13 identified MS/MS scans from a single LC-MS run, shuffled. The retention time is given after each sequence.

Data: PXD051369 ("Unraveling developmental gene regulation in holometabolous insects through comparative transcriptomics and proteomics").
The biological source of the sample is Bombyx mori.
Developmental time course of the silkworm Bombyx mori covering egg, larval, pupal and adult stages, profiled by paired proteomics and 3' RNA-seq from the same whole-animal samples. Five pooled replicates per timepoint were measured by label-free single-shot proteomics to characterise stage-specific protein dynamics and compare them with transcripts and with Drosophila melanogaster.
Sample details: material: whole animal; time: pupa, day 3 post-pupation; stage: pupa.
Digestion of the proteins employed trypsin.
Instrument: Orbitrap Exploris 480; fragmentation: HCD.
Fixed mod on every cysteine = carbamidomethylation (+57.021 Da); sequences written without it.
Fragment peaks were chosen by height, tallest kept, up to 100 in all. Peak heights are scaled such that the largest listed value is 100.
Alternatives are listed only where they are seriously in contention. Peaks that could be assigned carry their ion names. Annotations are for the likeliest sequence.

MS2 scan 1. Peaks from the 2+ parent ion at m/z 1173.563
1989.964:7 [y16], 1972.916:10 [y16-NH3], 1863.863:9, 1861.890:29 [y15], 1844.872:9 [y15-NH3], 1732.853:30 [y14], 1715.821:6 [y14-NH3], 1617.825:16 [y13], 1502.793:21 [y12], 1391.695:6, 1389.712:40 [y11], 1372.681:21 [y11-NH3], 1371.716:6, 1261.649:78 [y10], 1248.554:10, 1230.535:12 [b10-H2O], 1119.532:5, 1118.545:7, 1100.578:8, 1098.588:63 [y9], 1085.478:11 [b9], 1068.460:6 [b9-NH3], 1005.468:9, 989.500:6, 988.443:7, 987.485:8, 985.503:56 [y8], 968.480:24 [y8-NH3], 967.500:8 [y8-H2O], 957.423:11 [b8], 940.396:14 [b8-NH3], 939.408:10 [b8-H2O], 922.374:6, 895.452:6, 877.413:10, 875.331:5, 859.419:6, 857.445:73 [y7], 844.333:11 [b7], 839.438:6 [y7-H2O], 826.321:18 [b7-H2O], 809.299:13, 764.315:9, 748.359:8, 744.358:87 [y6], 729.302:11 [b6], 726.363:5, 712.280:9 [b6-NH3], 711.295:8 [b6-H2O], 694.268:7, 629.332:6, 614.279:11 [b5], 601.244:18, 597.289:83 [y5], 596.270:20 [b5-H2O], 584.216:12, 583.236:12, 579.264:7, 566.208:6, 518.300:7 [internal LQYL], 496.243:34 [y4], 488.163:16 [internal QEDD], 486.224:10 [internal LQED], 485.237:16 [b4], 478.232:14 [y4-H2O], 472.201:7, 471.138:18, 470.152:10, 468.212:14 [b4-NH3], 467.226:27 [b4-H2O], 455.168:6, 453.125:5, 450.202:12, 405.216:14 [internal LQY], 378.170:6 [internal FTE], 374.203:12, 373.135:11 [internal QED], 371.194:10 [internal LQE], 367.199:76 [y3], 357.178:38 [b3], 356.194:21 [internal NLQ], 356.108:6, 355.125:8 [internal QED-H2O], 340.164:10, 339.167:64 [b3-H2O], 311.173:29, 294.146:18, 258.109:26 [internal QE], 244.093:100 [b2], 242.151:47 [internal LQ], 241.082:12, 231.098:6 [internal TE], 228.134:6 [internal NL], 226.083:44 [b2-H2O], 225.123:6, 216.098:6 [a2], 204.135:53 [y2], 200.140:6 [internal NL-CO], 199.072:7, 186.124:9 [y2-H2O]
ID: ENLQEDDLQYLQLFTEYGK 0.99
Retention time: 113.2 min

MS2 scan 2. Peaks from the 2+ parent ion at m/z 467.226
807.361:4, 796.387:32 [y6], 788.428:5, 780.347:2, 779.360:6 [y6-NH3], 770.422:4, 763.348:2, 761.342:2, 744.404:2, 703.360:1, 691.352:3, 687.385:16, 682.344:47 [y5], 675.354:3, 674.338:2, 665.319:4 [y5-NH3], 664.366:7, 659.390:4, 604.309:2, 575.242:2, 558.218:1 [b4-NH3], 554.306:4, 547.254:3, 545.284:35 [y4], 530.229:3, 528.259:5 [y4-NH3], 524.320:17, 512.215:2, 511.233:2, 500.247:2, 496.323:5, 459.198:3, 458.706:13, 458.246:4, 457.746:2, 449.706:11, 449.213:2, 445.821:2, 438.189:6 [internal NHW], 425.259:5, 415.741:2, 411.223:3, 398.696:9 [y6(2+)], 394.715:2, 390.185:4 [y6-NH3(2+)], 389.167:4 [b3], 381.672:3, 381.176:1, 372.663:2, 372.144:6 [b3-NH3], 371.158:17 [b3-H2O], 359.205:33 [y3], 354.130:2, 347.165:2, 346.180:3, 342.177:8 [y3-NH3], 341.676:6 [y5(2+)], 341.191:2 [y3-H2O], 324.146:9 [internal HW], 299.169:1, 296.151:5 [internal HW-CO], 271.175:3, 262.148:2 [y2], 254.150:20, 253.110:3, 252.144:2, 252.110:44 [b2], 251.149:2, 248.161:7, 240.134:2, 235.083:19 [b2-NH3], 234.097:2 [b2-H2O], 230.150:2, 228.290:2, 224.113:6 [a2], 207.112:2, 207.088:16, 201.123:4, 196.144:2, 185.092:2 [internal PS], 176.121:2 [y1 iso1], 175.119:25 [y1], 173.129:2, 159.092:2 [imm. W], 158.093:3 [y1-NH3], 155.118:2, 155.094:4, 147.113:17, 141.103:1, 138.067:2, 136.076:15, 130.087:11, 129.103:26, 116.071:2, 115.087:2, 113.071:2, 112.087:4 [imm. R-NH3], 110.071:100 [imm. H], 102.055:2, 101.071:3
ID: HNHWPSR 0.99
Retention time: 20.3 min

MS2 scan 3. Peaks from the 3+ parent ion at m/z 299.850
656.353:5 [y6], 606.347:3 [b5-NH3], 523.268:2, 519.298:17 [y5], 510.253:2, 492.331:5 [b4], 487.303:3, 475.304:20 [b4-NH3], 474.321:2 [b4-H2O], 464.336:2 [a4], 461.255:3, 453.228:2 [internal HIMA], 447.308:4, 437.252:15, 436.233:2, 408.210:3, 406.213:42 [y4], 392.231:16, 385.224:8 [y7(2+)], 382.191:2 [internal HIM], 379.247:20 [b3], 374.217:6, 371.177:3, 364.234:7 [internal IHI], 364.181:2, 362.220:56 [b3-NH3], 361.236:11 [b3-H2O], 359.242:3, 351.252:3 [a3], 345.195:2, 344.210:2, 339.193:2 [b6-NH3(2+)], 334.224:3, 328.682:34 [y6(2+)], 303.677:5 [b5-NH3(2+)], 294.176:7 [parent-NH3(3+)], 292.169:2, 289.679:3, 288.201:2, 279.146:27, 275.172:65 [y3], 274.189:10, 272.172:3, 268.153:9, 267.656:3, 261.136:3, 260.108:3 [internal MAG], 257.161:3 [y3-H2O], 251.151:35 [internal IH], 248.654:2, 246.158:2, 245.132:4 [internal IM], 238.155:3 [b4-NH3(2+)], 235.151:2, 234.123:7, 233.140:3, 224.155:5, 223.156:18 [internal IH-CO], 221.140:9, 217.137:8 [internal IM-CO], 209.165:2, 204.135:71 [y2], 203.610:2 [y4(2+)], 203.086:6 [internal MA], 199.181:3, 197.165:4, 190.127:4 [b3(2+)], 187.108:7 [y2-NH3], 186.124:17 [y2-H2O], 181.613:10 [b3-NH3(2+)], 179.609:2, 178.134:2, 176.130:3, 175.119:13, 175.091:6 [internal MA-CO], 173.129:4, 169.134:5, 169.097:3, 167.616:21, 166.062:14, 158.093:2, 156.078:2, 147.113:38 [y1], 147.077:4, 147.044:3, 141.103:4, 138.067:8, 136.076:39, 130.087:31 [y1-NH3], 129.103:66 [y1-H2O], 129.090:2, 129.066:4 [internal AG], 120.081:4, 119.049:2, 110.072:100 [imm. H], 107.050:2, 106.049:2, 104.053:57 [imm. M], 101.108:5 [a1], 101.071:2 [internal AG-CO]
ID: KIHIMAGK 0.99
Retention time: 28.1 min

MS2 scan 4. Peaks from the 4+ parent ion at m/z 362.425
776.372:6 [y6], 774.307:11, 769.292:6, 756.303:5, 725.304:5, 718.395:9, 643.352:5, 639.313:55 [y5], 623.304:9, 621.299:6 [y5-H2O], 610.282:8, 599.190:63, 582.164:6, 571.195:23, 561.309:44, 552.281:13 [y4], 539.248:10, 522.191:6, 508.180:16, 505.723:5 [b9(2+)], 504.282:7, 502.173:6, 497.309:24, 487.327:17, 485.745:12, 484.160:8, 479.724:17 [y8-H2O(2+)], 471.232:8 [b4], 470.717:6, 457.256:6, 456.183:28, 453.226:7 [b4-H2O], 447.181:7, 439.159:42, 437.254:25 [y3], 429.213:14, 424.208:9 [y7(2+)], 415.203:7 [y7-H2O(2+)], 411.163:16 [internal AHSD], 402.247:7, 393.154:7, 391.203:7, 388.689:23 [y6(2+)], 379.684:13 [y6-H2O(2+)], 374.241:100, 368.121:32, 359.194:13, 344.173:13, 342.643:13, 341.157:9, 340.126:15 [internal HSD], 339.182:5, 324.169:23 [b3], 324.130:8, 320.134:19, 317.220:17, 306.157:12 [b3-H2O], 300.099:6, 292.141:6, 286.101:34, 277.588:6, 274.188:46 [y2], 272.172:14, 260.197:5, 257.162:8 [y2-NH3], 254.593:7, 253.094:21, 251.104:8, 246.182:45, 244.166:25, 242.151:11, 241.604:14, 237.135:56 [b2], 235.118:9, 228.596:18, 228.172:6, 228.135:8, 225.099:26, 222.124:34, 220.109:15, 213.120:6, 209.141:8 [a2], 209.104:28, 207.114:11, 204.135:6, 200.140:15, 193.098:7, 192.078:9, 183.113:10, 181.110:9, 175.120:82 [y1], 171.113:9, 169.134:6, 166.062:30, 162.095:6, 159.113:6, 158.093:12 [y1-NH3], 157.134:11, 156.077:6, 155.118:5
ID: VHSFEAHSDYVR 0.99
Retention time: 35.8 min

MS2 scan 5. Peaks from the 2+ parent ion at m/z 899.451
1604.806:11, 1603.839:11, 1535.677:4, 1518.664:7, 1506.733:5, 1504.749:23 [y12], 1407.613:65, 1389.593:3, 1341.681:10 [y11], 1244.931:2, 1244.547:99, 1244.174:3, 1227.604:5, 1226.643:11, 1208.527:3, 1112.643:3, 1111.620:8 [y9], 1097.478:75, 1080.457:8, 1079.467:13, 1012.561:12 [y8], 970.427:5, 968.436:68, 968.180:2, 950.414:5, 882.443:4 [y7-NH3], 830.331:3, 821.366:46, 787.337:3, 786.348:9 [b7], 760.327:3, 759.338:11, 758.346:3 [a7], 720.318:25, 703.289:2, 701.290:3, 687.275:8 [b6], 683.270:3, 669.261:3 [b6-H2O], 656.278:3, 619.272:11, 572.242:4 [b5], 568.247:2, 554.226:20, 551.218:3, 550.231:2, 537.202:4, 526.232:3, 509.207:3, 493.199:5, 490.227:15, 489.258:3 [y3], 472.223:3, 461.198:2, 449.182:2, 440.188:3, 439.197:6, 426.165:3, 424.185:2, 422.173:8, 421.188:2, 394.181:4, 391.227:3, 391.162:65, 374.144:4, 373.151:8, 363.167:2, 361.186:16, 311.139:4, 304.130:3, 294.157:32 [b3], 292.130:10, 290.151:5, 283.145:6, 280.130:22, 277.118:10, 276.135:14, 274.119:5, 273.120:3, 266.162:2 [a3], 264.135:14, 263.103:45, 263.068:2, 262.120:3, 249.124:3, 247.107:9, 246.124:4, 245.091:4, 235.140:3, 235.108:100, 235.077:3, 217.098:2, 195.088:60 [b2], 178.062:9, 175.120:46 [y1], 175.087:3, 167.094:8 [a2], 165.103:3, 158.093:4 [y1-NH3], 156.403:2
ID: GHVYDDVLPALEQWR 0.99
Looks chimeric with: DFQYFEFTTEEADR (2+), giving 263.103 (b2) | 361.186 (y3) | 391.162 (b3) | 490.227 (y4) | 554.226 (b4) | 619.272 (y5) | 701.290 (b5) | 720.318 (y6) | 821.366 (y7) | 968.436 (y8) | 1097.478 (y9) | 1244.547 (y10) | 1407.613 (y11) | 1535.677 (y12)
Retention time: 99.7 min

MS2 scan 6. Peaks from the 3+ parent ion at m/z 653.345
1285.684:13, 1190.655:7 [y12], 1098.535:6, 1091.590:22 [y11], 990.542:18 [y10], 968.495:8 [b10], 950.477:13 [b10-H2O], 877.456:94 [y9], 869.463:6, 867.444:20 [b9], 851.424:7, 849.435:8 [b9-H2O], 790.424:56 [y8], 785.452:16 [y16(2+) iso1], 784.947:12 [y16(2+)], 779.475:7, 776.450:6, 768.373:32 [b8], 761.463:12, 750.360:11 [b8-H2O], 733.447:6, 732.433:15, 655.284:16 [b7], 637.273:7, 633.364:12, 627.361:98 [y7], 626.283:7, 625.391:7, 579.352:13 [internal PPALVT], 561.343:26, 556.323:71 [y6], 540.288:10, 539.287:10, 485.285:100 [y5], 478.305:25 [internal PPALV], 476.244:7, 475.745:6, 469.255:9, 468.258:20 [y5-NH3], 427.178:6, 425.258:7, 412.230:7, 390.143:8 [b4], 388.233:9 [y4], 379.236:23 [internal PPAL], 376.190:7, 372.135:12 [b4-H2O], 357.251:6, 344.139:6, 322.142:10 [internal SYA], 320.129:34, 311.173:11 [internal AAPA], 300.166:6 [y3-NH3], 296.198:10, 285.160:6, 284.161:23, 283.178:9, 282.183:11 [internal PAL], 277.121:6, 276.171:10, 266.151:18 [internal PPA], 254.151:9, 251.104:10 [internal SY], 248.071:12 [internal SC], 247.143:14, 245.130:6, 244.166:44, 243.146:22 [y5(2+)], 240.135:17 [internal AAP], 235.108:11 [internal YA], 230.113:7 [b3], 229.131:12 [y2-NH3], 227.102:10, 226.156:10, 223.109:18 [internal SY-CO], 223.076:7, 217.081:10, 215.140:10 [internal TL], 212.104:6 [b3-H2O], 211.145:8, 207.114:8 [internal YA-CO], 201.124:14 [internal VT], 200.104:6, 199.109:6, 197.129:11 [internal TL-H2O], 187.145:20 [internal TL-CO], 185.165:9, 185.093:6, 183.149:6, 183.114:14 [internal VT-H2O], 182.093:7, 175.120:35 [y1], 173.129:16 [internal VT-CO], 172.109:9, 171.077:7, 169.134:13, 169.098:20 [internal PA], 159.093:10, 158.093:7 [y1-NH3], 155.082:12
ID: AASCPPALVTLSYAAPAAAR 0.99
Retention time: 95.5 min

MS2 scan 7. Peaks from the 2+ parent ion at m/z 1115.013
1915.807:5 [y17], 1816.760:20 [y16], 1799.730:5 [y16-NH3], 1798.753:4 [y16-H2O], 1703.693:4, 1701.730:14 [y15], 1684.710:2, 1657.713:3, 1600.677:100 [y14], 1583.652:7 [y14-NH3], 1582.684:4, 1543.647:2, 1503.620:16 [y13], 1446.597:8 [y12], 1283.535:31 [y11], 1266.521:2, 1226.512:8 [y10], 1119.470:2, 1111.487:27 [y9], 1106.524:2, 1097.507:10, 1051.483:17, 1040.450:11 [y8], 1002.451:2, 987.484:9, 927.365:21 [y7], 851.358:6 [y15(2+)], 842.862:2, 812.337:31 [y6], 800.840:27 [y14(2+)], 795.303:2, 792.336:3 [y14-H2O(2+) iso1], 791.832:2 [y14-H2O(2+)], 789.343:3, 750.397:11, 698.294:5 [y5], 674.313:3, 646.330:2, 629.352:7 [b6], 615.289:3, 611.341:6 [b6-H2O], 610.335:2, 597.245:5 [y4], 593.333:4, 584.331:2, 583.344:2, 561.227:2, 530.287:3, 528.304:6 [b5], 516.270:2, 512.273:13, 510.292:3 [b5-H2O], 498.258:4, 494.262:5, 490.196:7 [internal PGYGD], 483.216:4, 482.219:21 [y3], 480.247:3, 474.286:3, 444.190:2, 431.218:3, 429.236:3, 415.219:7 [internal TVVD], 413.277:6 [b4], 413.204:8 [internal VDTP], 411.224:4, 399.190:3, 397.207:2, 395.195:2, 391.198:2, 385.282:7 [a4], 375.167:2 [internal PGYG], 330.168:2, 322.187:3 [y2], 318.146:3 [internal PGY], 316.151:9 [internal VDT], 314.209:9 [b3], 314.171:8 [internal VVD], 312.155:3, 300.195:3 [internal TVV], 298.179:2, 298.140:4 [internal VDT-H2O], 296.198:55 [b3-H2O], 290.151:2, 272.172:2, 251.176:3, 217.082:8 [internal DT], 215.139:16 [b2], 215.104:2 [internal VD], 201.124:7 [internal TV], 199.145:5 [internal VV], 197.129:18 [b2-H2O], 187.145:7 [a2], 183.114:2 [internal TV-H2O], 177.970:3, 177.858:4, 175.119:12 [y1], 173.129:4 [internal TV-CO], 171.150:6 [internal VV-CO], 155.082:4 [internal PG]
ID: LTVVDTPGYGDAIDNTDCFR 0.99
Retention time: 88.8 min

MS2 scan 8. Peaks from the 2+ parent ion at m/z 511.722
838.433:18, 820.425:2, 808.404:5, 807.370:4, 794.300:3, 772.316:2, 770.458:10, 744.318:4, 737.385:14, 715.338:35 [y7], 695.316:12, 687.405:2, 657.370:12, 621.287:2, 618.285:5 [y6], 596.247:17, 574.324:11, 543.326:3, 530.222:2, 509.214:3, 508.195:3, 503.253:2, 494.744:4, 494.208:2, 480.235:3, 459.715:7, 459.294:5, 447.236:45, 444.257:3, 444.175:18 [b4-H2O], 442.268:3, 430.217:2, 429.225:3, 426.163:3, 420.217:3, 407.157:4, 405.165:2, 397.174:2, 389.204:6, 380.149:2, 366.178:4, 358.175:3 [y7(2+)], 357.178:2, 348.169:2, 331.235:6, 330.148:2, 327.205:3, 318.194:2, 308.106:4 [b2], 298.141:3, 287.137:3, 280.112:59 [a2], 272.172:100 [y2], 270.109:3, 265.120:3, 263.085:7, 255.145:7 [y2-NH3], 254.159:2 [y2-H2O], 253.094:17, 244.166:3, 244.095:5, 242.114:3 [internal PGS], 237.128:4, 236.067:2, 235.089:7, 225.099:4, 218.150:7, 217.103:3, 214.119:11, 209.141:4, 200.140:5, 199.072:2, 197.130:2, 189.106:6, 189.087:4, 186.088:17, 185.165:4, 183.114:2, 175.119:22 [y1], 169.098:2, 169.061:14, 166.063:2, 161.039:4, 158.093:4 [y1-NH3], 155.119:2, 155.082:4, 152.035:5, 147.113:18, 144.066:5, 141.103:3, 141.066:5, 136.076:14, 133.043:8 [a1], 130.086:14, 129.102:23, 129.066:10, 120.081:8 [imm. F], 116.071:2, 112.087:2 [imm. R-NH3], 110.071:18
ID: CFPGSSDPR 0.90
Looks chimeric with: GQTYDQLAK (2+), giving 147.113 (y1) | 186.088 (b2) | 218.150 (y2) | 287.137 (b3) | 331.235 (y3) | 459.294 (y4) | 574.324 (y5) | 737.385 (y6) | 838.433 (y7)
Retention time: 37.4 min

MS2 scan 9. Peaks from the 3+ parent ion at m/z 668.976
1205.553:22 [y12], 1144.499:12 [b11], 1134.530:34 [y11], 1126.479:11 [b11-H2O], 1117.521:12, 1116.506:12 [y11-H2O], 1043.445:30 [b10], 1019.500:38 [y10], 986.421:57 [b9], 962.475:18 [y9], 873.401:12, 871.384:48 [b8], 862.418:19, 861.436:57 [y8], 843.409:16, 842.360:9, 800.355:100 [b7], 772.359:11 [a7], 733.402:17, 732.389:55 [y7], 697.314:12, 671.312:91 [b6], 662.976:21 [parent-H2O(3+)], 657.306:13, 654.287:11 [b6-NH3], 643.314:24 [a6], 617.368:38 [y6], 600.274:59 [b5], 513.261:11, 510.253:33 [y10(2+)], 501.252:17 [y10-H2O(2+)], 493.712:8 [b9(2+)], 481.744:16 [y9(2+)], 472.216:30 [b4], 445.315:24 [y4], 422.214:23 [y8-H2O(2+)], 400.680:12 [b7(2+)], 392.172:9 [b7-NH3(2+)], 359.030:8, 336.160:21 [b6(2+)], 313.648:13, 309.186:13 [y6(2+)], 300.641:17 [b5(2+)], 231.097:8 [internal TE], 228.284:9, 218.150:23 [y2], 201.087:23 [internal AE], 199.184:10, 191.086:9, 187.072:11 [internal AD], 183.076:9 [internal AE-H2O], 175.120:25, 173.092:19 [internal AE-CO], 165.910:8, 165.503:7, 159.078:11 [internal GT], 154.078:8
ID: GREEQAEADGTEDGDKVAK 0.98
Retention time: 24.1 min

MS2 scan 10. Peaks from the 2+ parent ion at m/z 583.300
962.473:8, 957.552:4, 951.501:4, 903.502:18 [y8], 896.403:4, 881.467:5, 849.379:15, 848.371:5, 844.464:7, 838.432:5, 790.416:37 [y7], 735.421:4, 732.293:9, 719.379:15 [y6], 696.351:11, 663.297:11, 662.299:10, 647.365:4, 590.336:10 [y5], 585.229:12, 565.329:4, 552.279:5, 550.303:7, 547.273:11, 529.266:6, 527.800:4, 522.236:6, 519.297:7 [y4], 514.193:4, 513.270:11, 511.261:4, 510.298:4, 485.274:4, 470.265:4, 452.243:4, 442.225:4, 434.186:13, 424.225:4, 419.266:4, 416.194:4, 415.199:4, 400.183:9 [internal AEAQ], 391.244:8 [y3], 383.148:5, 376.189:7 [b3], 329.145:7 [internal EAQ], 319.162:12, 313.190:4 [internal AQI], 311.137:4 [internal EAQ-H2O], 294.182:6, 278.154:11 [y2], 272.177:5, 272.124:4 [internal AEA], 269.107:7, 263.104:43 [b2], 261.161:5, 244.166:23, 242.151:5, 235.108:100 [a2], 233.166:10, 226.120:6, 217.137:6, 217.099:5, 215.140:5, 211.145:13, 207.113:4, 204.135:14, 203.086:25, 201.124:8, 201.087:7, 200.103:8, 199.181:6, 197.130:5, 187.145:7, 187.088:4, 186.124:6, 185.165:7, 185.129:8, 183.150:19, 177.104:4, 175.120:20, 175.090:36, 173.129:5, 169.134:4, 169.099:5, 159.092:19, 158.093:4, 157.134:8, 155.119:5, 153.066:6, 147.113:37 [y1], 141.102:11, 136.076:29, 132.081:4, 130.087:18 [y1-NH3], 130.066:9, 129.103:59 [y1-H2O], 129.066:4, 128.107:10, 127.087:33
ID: DFLAEAQIMK 0.99
Retention time: 90.8 min

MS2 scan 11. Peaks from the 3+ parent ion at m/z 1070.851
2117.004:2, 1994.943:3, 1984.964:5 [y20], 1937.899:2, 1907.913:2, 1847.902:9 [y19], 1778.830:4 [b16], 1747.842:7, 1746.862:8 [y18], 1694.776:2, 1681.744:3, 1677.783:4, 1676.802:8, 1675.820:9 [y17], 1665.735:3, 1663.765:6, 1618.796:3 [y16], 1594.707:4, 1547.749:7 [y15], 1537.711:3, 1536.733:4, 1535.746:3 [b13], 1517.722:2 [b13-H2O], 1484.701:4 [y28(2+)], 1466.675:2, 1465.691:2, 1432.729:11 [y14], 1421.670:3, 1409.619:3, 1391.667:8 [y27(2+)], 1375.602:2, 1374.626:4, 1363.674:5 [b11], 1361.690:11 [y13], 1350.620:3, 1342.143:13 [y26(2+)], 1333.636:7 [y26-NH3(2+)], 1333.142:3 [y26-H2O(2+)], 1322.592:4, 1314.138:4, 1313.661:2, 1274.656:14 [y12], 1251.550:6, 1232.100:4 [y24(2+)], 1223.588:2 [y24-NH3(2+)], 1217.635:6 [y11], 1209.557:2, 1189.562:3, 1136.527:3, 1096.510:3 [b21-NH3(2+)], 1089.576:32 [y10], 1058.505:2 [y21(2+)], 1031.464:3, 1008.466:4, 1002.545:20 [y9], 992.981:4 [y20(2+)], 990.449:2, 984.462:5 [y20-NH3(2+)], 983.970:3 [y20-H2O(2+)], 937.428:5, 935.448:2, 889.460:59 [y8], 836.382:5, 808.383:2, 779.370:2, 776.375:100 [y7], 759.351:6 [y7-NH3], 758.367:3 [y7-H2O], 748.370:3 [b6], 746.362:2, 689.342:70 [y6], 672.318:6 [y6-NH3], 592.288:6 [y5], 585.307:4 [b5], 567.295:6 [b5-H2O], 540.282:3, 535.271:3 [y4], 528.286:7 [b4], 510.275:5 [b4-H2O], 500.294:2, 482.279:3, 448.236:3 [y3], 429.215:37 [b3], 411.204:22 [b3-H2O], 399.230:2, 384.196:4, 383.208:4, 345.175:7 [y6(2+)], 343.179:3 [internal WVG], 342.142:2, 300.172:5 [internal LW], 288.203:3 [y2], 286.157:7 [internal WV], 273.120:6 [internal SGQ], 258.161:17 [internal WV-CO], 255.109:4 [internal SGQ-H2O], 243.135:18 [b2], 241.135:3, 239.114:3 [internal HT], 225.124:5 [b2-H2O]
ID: ELWVGYSFLMHTAGADASGQSLISPGSCLR 0.99
Retention time: 112.6 min

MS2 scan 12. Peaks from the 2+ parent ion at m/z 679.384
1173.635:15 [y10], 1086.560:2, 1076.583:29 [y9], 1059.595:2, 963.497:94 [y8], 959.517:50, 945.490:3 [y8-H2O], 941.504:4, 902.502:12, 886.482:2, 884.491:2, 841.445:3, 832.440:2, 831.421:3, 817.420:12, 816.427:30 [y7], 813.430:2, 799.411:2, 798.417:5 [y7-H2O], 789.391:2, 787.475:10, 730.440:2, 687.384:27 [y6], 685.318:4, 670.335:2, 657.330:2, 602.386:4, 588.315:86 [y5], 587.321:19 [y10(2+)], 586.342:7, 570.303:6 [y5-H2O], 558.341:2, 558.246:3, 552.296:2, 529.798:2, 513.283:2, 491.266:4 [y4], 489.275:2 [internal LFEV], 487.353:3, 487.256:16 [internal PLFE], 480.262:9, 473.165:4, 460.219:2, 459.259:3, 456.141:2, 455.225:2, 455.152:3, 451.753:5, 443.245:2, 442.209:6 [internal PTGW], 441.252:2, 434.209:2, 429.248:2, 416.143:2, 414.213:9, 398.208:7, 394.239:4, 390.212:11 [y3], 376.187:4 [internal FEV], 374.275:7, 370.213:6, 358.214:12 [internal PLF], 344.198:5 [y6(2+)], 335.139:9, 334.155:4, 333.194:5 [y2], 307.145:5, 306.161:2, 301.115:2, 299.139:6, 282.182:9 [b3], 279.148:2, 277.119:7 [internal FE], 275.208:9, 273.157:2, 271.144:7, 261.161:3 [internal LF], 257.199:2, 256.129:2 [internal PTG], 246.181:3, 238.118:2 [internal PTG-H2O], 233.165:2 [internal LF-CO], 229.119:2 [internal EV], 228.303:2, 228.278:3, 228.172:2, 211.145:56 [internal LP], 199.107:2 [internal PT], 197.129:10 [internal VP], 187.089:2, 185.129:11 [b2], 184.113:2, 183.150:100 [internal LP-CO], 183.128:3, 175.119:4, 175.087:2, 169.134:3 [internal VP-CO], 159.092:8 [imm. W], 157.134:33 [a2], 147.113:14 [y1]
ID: ALPLFEVPTGWK 0.99
Retention time: 110.3 min

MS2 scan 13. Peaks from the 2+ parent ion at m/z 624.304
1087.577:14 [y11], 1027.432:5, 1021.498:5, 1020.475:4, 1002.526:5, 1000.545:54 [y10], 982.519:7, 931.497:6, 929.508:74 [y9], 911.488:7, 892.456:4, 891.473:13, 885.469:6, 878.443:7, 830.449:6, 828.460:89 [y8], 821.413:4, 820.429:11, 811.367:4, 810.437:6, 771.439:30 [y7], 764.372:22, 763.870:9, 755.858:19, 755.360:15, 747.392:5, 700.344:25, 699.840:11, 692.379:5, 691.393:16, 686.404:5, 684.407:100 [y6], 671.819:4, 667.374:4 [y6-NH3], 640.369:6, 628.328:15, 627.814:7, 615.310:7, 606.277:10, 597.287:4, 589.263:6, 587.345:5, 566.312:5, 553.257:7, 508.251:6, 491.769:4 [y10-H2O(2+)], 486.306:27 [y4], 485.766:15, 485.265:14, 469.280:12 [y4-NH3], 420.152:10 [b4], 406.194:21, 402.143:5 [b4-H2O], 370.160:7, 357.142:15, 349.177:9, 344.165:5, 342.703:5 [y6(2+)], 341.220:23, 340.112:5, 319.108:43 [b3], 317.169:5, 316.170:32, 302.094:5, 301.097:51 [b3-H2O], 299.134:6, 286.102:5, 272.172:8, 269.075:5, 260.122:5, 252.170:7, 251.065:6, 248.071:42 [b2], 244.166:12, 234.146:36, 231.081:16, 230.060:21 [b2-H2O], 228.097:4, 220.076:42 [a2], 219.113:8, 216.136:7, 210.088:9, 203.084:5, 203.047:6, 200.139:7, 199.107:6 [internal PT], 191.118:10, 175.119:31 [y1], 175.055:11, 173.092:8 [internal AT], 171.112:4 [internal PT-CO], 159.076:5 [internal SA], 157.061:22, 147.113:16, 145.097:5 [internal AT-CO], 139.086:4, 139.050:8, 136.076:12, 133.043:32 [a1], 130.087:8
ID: CSATGSPTPTIR 0.99
Retention time: 39.7 min